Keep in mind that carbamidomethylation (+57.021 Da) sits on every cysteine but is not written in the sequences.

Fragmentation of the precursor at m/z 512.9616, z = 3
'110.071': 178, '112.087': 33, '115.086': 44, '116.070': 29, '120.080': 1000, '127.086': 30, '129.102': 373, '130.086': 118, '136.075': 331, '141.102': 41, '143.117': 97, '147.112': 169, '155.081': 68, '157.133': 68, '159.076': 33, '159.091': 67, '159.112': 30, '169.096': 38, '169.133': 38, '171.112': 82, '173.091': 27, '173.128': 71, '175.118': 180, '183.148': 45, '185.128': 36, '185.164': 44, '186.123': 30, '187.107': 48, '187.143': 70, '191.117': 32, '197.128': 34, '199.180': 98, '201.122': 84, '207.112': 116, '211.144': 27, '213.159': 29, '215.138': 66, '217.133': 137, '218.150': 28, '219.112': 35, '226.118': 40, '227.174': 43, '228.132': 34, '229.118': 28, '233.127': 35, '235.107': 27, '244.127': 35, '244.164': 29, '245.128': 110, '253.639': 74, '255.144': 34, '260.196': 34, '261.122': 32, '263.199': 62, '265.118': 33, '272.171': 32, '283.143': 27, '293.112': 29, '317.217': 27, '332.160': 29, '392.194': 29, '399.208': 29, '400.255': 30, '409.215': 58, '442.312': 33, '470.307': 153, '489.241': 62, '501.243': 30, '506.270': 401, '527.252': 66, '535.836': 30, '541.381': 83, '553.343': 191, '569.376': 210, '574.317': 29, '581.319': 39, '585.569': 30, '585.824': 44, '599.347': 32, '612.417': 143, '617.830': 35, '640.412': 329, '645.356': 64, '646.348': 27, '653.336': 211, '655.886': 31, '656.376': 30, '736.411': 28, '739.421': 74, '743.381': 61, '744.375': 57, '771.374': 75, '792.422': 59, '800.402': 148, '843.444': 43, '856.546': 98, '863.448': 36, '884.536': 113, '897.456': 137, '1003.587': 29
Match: RITVVAPFFPYAR
Reliability: confident, 99%
Could also be: none found
Modifications: none; Calculated monoisotopic mass: 1535.8613 Da; Share of listed intensity explained: 57%; Bond coverage: 9 of 12; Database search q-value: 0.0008
Ions assigned: 175.118 [y1+]; 409.215 [y3+]; 506.270 [y4+]; 253.639 [y4++]; 653.336 [y5+]; 800.402 [y6+]; 897.456 [y7+]; 186.123 [b3++]; 470.307 [b4+]; 569.376 [b5+]; 640.412 [b6+]; 884.536 [b8+]; 392.194 [y3-NH3+]; 489.241 [y4-NH3+]; 245.128 [y4-NH3++]; 127.086 [b2-NH3++]; 442.312 [a4+]; 541.381 [a5+]; 612.417 [a6+]; 141.102 [AP-CO internal]; 143.117 [VA-CO internal]; 169.096 [AP internal]; 171.112 [VA internal]; 173.128 [TV-CO internal]; 187.143 [IT-CO internal]; 197.128 [IT-H2O internal]; 201.122 [TV internal]; 207.112 [YA-CO internal]; 215.138 [IT internal]; 233.127 [PY-CO internal]; 235.107 [YA internal]; 261.122 [PY internal]; 332.160 [PYA internal]; 112.087 [imm. R-NH3]; 120.080 [imm. F]; 136.075 [imm. Y]

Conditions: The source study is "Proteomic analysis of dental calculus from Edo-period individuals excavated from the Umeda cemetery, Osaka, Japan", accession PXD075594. Recorded for this sample: organism: Homo sapiens; material: dental calculus (archaeological). The enzyme used for digestion was trypsin. The peptide ions were fragmented by HCD; the mass spectrometer was Q Exactive Plus.